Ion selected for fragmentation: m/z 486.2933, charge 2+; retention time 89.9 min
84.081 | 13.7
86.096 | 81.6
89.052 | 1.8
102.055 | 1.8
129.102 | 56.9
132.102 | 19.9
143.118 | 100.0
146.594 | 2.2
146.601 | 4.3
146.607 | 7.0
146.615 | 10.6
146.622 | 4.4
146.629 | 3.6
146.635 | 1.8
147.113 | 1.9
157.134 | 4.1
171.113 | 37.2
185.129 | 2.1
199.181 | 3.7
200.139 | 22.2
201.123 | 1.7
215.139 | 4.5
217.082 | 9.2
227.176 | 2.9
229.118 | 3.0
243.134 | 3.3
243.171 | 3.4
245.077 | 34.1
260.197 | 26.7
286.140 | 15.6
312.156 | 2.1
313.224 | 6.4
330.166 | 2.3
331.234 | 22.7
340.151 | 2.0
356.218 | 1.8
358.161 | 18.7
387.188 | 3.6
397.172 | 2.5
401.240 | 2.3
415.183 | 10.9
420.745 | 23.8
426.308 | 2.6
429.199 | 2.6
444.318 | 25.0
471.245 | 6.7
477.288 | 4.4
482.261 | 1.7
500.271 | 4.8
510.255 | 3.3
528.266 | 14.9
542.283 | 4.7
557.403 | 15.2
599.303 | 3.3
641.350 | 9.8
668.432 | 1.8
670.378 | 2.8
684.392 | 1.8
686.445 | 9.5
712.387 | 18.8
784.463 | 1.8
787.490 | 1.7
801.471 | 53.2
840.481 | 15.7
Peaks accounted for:
143.118 a2
86.096 Imm-L/I
801.471 y7
171.113 b2
245.077 internal-DE
260.197 y2
444.318 y4
420.745 b8^2+
331.234 y3
200.139 internal-AK
132.102 y1
712.387 b7
358.161 internal-LDE
840.481 b8
286.140 b3
557.403 y5
528.266 b5
84.081 Imm-K-NH3
415.183 b4
641.350 b6
686.445 y6
217.082 internal-DE-CO
471.245 internal-LDEI
313.224 y3-H2O
500.271 a5
215.139 internal-EI-CO
477.288 prec-H2O^2+
157.134 internal-IA-CO
199.181 internal-II-CO
387.188 a4
243.171 y2-NH3
243.134 internal-EI
510.255 b5-H2O
229.118 internal-LD
227.176 internal-II
426.308 y4-H2O
397.172 b4-H2O
401.240 y7^2+
185.129 internal-IA
340.151 internal-LDE-H2O
684.392 a7
356.218 internal-EII
102.055 Imm-E
668.432 y6-H2O
201.123 internal-LD-CO
First choice: GLDEIIAKL
Est. probability: 99%
Elemental formula: C44H78N10O14
Monoisotopic mass: 970.5699 Da
Precursor mass error: +2.2 ppm
Share of listed intensity explained: 85%
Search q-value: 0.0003

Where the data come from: Material from Homo sapiens was analysed. Conditions of this sample: run type: fraction series; strain: SK-N-MC expressing HLA-A*02:01; material: cells; health: Ewing sarcoma; treatment: interferon gamma; dose: 100 IU/mL; time: 24 h; extract: HLA class I peptides (bb7.2 immunoprecipitation); fraction: 4. No digest: the peptides were measured without adding a protease. MS/MS on Orbitrap Fusion, fragmentation by HCD.